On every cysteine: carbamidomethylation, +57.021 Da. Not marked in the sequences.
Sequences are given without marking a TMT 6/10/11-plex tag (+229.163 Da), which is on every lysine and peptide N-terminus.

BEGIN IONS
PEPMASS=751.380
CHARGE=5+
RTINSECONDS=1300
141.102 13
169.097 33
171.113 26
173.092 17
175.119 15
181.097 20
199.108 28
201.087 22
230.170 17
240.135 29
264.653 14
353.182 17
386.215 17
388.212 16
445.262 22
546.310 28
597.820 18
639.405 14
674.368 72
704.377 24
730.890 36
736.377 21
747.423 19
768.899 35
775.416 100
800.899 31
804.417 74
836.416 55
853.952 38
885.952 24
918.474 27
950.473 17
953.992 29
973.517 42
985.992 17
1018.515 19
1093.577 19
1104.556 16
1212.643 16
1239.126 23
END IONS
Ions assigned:
m/z 175.119: y1
m/z 386.215: y3
m/z 736.377: y14(2+)
m/z 800.899: y15(2+)
m/z 836.416: y16(2+)
m/z 885.952: y17(2+)
m/z 950.473: y18(2+)
m/z 985.992: y19(2+)
m/z 445.262: b2
m/z 546.310: b3
m/z 674.368: b4
m/z 775.416: b5
m/z 973.517: b7
m/z 1212.643: b10
m/z 1093.577: y11-CH4SO
m/z 704.377: y14-CH4SO(2+)
m/z 768.899: y15-CH4SO(2+)
m/z 804.417: y16-CH4SO(2+)
m/z 853.952: y17-CH4SO(2+)
m/z 918.474: y18-CH4SO(2+)
m/z 953.992: y19-CH4SO(2+)
m/z 747.423: a5
m/z 141.102: internal PA-CO
m/z 169.097: internal PA
m/z 171.113: internal VA
m/z 173.092: internal TA
m/z 181.097: internal TP-H2O
m/z 199.108: internal TP
m/z 201.087: internal AE
m/z 240.135: internal PAA
m/z 230.170: cleaved tag
Candidate sequences:
1) SQTQTPTPAAPTATAEAEVAETGRPASAVM[Oxidation]QAPNR (prob. 0.90)
Elemental formula: C153[13C]4H259N46[15N]O57S
Calculated monoisotopic mass: 3751.8638 Da
Intensity explained: 85%
Bond coverage: 14 of 34
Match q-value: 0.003
Protein match: NADH-ubiquinone oxidoreductase-like protein (CTHT_0026400, G0S6J1)
Location: 30-64
Protein's organism: Chaetomium thermophilum
Termini: one end was not made by the enzyme

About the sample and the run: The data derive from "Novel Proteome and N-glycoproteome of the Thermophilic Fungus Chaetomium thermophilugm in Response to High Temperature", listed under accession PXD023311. The sample was taken from Thermochaetoides thermophila. Sample details: strain: CGMCC 3.17990; material: mycelium; medium: CCM medium; time: 3 days growth; temperature: 30, 50 and 55 °C mixed in one TMT set; fraction: 4. Enzymatic digestion was performed using trypsin. For these measurements the instrument was Q Exactive Plus and fragmentation was done by HCD.